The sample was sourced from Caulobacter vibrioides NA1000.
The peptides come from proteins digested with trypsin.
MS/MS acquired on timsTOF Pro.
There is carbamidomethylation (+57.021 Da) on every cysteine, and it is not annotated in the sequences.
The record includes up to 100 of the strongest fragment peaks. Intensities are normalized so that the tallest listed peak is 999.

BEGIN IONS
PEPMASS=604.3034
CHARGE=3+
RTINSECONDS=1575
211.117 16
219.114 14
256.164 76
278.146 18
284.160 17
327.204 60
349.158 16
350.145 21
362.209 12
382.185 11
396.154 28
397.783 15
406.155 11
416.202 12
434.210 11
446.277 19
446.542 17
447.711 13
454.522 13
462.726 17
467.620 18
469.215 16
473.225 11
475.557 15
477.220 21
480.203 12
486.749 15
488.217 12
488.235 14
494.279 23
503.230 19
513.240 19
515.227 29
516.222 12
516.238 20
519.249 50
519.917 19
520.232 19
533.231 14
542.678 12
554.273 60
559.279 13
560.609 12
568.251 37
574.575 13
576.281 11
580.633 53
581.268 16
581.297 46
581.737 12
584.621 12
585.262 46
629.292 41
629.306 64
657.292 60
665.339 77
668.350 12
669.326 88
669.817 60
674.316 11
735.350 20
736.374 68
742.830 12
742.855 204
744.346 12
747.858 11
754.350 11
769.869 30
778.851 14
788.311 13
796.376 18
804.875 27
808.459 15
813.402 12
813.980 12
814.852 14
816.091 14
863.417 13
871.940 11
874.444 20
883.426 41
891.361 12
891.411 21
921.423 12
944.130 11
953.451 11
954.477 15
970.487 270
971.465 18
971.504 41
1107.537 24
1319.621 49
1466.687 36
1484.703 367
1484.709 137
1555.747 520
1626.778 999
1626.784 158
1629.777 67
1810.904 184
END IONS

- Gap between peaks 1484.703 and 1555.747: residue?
  gap=71.044; residue=alanine (A); residue mass=71.037

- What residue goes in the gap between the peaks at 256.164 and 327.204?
  Peak-to-peak difference 71.040; matches alanine (A), residue mass 71.037.

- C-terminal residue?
  R, that is, arginine.

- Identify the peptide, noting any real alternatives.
  ALAAFETHPHAGNVGYR, secure, 99%

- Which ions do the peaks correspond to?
  AF internal at 219.114 | b3 at 256.164 | b4 at 327.204 | THPH internal at 473.225 | PHAGN internal at 477.220 | y4 at 494.279 | FETH internal at 515.227 | y14^3+ at 519.249 | y10^2+ at 554.273 | y6 at 665.339 | y12^2+ at 669.326 | y7 at 736.374 | y13^2+ at 742.855 | y14-17^2+ at 769.869 | y15-18^2+ at 804.875 | y9-17 at 953.451 | y9 at 970.487 | y10 at 1107.537 | y12-18 at 1319.621 | y13-18 at 1466.687 | y13 at 1484.703 | y14 at 1555.747 | y15 at 1626.778 | prec at 1810.904